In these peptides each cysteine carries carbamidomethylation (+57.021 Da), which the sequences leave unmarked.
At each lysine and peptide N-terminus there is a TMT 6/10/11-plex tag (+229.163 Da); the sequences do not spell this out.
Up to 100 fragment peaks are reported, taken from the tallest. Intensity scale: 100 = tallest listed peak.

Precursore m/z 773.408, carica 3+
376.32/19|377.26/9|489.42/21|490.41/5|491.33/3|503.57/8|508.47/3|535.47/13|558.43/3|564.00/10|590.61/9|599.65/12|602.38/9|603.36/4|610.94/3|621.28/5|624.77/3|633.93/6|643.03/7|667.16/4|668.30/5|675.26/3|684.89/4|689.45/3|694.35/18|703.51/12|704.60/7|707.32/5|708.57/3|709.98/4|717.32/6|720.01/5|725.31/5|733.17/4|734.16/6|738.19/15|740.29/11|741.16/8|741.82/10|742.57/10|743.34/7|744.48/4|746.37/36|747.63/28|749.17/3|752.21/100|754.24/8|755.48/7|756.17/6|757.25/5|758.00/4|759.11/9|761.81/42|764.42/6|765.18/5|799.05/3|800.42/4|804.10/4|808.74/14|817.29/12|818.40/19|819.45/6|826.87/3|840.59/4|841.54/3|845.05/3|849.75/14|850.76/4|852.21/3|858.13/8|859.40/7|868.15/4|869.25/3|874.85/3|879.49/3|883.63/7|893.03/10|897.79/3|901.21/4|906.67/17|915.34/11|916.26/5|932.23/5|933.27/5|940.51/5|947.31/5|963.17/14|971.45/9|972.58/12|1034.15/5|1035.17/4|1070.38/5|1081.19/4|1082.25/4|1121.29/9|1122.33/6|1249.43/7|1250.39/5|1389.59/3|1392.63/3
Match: M(ox)PFPVN(deam)HGASSEDTLLK
Probability correct: 0.95
Close rivals: n/a
PTMs: oxidation on M1 and deamidation on N6; Molecular formula: C97[13C]8H166N22[15N]2O32S; From protein: Ubiquitin carboxyl-terminal hydrolase isozyme L1 (UCHL1, P09936); Neutral mass: 2317.202 Da; Residues the ladder does not order: P2-F3, P4-N6, S10-E12
Matched peaks: 376.32 y1, 489.42 y2, 602.38 y3, 703.51 y4, 818.40 y5, 694.35 y11++, 849.75 y14++, 971.45 y16++, 621.28 b3, 535.47 b7++, 564.00 b8++, 599.65 b9++, 808.74 b13++, 906.67 b15-H2O++, 915.34 b15++ or b6-NH3, 963.17 b16-H2O++ or y16-NH3++, 490.41 y2 iso1, 704.60 y4 iso1, 819.45 y5 iso1

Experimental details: The specimen is from Homo sapiens. The sample: run type: fraction series; material: hiPSC-derived pancreatic endocrine cells and adult pancreatic islets (mixed in TMT pool); extract: basic pH reversed-phase peptide fraction. Proteolytic enzyme: trypsin. Peptides were fragmented with CID and the spectra were recorded on Orbitrap Fusion. Fragment tolerance: 0.5 m/z.